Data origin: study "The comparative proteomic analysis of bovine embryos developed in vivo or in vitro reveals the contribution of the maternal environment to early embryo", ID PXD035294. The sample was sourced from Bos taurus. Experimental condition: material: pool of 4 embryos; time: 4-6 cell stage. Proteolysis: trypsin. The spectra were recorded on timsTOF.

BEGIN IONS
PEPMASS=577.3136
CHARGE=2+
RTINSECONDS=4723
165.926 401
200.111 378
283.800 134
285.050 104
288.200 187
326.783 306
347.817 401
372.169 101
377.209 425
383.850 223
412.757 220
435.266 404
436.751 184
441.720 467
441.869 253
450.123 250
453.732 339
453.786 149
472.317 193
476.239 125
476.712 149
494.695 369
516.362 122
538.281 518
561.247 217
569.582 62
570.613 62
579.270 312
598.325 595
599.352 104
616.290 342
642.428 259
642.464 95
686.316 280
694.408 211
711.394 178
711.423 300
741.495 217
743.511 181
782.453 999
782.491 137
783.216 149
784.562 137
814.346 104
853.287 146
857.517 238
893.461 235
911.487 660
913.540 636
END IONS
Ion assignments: [(288.200, "y2"), (372.169, "b3"), (435.266, "y3"), (538.281, "b5-H2O"), (598.325, "y4"), (711.423, "y5"), (782.453, "y6"), (893.461, "y7-H2O"), (911.487, "y7")]
Best match: ELEALYFLR - 99%
Mods: none
Matched intensity: 30%
Bonds covered: 6 of 8
From protein: Electron transfer flavoprotein regulatory factor 1 (ETFRF1, Q0VCR0)
Taxon: Bos taurus
Observed mass: 1152.613 Da
Order not shown by the fragments: E1-L2, L8-R9